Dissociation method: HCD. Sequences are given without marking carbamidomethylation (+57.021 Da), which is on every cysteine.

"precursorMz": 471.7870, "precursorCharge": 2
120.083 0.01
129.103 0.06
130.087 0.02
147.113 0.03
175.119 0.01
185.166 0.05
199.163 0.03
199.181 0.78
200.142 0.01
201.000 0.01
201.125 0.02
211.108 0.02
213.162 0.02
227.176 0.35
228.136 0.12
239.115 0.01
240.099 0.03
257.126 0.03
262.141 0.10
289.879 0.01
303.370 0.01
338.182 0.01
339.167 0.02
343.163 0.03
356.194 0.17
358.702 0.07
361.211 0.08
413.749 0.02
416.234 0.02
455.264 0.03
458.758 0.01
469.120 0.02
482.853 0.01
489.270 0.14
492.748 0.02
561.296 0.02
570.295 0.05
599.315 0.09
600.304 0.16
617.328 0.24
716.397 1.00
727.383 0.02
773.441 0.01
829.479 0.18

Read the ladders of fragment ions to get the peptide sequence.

Taking the precursor at m/z 471.7870 with its charge of 2+, we get a neutral mass of 941.559 Da.

The y ladder begins at 19.018 (water plus a proton) and is read from the C-terminus:
y1 147.113: +128.095 = K
y2 262.141: +115.028 = D
y3 361.211: +99.070 = V
y4 489.270: +128.059 = Q
y5 617.328: +128.058 = Q
y6 716.397: +99.069 = V
y7 829.479: +113.082 = L/I
The last y ion falls 113.09 short of MH+, which corresponds to L/I

The matched peptide reads LLVQQVDK and has a calculated mass of 941.555 Da. Note that the steps do not separate L from I.

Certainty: near certain
Interpreted peaks:
* 129.103 = y1-H2O
* 130.087 = y1-NH3
* 147.113 = y1
* 185.166 = internal-LV-CO
* 199.181 = a2
* 200.142 = internal-VQ-CO
* 213.162 = internal-LV
* 227.176 = b2
* 228.136 = internal-VQ
* 257.126 = internal-QQ
* 262.141 = y2
* 343.163 = internal-QVD
* 356.194 = internal-VQQ
* 358.702 = y6++
* 361.211 = y3
* 455.264 = internal-VQQV
* 489.270 = y4
* 599.315 = y5-H2O
* 600.304 = y5-NH3
* 617.328 = y5
* 716.397 = y6
* 829.479 = y7